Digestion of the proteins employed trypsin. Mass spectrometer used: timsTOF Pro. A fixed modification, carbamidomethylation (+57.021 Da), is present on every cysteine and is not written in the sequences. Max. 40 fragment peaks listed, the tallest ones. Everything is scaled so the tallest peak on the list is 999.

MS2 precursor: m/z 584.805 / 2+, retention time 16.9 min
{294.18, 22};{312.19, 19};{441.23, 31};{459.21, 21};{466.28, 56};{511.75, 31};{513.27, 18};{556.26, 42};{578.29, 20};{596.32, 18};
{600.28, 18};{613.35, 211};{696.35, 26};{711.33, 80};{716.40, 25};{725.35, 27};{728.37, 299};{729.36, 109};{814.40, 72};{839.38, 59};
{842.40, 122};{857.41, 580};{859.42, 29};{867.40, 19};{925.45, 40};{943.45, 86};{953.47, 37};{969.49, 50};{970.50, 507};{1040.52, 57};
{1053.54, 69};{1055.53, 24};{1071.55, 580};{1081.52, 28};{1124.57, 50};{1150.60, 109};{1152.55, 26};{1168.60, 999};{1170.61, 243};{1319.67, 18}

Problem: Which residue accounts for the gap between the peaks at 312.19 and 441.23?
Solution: That is a gap of 129.04, so it matches glutamate (E) (residue mass 129.04).

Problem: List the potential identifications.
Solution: PTIEDFYRK, 0.99

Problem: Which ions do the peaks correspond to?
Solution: y(3) (466.28), y(4) (613.35), y(5) (728.37), y(6) (857.41), y(7) (970.50), y(8) (1071.55), b(3) (312.19), b(4) (441.23), b(5) (556.26), b(8)++ (511.75), y(4)-NH3 (596.32), y(7)-NH3 (953.47), y(8)-H2O (1053.54), b(3)-H2O (294.18), precursor (1168.60)

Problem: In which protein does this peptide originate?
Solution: Ras-related protein Rap-2a (Rap2a, Q80ZJ1), residues 34 to 42 (not unique: other genes encoding it, 2).

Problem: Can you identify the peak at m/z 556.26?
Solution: m/z 556.26 is due to b(5), that is, the first 5 residues (PTIED), charge 1+.

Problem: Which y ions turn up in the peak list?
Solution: y3, y4, y5, y6, y7 and y8.